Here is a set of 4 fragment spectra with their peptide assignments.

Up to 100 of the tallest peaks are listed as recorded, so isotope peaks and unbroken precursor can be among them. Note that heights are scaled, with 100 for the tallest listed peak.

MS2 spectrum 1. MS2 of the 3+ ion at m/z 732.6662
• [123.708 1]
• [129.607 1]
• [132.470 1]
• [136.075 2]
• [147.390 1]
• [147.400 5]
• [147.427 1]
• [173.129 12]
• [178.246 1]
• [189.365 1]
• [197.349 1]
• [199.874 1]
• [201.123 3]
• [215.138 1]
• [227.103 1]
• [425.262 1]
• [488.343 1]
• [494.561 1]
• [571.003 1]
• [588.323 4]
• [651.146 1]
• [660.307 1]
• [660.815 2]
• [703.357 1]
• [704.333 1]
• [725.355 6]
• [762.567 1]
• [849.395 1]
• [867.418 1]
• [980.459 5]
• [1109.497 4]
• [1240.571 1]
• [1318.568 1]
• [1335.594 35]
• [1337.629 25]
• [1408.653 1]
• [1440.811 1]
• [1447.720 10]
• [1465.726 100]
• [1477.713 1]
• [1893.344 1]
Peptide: SLGSSTGEAAPEENYDYHLR
Chance of being right: 0.90
PTMs: none
Calculated monoisotopic mass: 2194.9767 Da
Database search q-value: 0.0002
Measured neutral mass: 2194.977 Da
Annotated peaks:
imm. Y: 136.075
a2: 173.129
b2: 201.123
y3: 425.262
y4: 588.323
y5: 703.357
y6-17: 849.395
y7: 980.459
y8: 1109.497
y10-17: 1318.568
y10: 1335.594

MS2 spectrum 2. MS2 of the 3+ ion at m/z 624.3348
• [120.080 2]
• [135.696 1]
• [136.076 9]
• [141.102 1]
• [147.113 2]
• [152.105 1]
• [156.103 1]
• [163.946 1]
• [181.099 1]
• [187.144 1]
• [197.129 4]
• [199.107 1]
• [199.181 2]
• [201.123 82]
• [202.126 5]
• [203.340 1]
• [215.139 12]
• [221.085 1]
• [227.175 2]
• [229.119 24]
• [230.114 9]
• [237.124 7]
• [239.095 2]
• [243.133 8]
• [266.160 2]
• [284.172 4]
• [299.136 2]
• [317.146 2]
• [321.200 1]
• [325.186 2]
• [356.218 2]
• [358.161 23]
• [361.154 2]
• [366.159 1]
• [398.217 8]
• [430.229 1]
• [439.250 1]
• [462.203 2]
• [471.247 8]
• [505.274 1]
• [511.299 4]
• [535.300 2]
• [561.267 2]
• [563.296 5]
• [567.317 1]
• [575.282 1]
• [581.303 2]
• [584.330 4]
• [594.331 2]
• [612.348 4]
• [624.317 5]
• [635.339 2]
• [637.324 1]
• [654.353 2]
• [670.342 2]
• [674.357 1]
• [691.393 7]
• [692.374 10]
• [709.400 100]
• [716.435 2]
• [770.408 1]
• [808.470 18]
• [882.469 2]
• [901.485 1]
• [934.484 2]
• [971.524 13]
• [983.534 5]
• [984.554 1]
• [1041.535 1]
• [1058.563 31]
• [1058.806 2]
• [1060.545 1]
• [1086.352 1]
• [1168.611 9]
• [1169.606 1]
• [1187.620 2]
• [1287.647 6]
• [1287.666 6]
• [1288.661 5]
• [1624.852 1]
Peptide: DIEIITQSYVPTINHK
Chance of being right: 0.99
PTMs: none
Calculated monoisotopic mass: 1869.9836 Da
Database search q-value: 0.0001
Measured neutral mass: 1869.983 Da
Annotated peaks:
imm. Y: 136.076
y1: 147.113
internal PT-18: 181.099
internal IT-28: 187.144
internal VP: 197.129
internal PT: 199.107
internal II-28: 199.181
a2: 201.123
a2 13C: 202.126
internal IT: 215.139
internal II: 227.175
b2: 229.119
internal TQ: 230.114
internal IE: 243.133
y2-18: 266.160
y2: 284.172
internal TQS-18: 299.136
internal TQS: 317.146
internal IEI: 356.218
b3: 358.161
y3: 398.217
internal ITQS: 430.229
b4: 471.247
y4: 511.299
internal PTINH: 563.296
b5: 584.330
y5-18: 594.331
y5: 612.348
y11-18^2: 635.339
y6-18: 691.393
y6-17: 692.374
y6: 709.400
y7: 808.470
y8: 971.524
y9-17: 1041.535
y9: 1058.563
y10-18: 1168.611
y10-18 13C: 1169.606
y11: 1287.666
y11 13C: 1288.661

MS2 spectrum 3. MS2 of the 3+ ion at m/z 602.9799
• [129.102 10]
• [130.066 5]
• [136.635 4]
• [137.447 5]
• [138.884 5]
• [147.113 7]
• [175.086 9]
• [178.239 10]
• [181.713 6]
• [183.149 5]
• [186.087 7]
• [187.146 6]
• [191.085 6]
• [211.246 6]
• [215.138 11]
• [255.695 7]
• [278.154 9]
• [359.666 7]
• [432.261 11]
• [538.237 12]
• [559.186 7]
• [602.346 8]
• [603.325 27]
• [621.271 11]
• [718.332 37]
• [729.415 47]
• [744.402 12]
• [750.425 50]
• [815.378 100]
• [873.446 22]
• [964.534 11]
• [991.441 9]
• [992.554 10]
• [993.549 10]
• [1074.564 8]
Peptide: KRPAPAELEPPPMDMK
Chance of being right: 0.90
PTMs: none
Calculated monoisotopic mass: 1805.9168 Da
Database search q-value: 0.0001
Measured neutral mass: 1805.918 Da
Annotated peaks:
y1-18: 129.102
y1: 147.113
y2: 278.154
y6^2: 359.666
b8^2: 432.261
internal PPPMD: 538.237
y5: 621.271
y6: 718.332
b7: 750.425
y7: 815.378
b9: 992.554
b9 13C: 993.549

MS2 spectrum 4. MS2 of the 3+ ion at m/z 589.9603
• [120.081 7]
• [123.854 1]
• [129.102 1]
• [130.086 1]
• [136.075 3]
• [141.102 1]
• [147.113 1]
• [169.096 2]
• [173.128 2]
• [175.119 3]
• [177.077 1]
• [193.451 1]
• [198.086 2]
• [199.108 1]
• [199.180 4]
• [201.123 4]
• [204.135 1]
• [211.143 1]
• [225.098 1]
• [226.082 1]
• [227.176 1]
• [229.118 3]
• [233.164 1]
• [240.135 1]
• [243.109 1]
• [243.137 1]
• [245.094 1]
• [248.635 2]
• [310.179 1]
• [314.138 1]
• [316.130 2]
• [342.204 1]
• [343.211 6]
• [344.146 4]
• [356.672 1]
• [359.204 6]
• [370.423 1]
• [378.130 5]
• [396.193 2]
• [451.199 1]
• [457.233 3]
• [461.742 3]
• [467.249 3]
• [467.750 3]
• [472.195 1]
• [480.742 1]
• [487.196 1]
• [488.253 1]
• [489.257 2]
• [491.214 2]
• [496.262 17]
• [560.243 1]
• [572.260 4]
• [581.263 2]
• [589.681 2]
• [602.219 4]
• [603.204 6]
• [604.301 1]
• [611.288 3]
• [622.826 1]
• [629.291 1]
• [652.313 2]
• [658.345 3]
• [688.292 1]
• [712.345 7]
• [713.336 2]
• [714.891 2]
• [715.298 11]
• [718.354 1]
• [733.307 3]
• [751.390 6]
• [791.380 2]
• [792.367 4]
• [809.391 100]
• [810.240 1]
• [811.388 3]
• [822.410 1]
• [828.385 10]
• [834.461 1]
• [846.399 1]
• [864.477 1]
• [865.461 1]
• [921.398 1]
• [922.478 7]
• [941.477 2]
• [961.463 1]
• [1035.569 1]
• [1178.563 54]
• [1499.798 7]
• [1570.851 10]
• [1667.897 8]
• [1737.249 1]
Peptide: QNFDDLLIPTDHPSR
Chance of being right: 0.99
PTMs: none
Calculated monoisotopic mass: 1766.8588 Da
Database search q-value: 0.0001
Measured neutral mass: 1766.859 Da
Annotated peaks:
imm. F: 120.081
y1: 175.119
internal PT: 199.108
internal LL-28: 199.180
internal DL-28: 201.123
internal IP: 211.143
b2-18: 225.098
b2-17: 226.082
internal LL: 227.176
internal DL: 229.118
b2: 243.109
y4^2: 248.635
internal PTD: 314.138
internal DLL: 342.204
internal DDL: 344.146
y6^2: 356.672
y3: 359.204
internal FDD: 378.130
y7-18^2: 396.193
internal DDLL: 457.233
y8^2: 461.742
b4-18: 487.196
internal FDDL: 491.214
y4: 496.262
b5-18: 602.219
b5-17: 603.204
y5: 611.288
y6: 712.345
b6-18: 715.298
b6: 733.307
y7-18: 791.380
y7-17: 792.367
y7: 809.391
b7-18: 828.385
b7: 846.399
y8: 922.478
b8-18: 941.477
y9: 1035.569

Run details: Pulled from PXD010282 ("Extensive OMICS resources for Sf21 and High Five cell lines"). The study's record names Spodoptera frugiperda and Trichoplusia ni. The proteins underwent trypsin digestion. The peak lists were processed by MaxQuant, which moves fragments of known charge to their 1+ m/z.